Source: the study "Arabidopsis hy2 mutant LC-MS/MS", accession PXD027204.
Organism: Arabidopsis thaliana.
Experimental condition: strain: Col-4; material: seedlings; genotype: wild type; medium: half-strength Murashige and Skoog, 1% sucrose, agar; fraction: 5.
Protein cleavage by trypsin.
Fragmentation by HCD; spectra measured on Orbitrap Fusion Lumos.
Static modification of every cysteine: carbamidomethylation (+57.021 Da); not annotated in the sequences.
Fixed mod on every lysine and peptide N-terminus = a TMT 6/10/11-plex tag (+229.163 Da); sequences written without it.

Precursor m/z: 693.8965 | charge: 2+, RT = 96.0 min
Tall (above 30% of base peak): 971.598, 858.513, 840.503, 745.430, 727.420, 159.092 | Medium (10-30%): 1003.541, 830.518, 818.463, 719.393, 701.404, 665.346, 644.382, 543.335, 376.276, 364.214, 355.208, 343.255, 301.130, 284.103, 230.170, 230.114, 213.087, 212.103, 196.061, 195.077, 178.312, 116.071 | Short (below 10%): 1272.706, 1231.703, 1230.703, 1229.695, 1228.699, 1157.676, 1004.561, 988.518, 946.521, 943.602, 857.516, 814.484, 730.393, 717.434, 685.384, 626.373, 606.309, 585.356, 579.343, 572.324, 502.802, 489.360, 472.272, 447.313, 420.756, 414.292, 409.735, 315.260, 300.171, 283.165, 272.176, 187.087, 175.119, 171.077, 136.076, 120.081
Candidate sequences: {"IAETTLLWNP": 0.70, "IAETTILWNP": 0.30}
Leucine and isoleucine cannot be told apart here.
Precursor neutral mass: 1385.778 Da
Assignments (first sequence): y1 (116.071), y2 (230.114), b1 (343.255), b2 (414.292), b3 (543.335), b4 (644.382), b5 (745.430), b6 (858.513), b7 (971.598), b8 (1157.676), y2-H2O (212.103), y2-NH3 (213.087), b4-H2O (626.373), b5-H2O (727.420), b6-H2O (840.503), a1 (315.260), a5 (717.434), a6 (830.518), a7 (943.602), precursor-NH3^2 (685.384), internal LW-CO (272.176), internal LW (300.171), internal WN (301.130), immonium W (159.092), cleaved tag (230.170)